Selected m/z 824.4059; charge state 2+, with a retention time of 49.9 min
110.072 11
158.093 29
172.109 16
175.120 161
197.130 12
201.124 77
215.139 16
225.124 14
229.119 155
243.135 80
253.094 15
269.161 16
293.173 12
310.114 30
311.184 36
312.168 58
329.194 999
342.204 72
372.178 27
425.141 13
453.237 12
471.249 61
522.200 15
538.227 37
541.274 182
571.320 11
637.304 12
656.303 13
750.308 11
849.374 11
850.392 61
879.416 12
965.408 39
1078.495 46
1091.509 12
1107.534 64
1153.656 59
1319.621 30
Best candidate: VELEVLDGHDPDPGR
Conf.: secure, 99%
Cleavages seen: 10 of 14
Measured neutral mass: 1646.797 Da
Stretches of unproven order: V1-E2, G8-H9, P11-D12, P13-G14
What each peak is: y1 175.120, y3 329.194, y5 541.274, y6 656.303, y8 850.392, y9 965.408, y10 1078.495, b2 229.119, b3 342.204, b4 471.249, b10 1107.534, b12 1319.621, y1-NH3 158.093, y3-H2O 311.184, y3-NH3 312.168, b4-H2O 453.237, a2 201.124, int EL-CO 215.139, int EL-H2O 225.124, int EL 243.135, int HD 253.094, int DGH 310.114, int ELE 372.178, int DGHD 425.141, immonium H 110.072

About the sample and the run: The specimen is from Homo sapiens. Fragmented by HCD.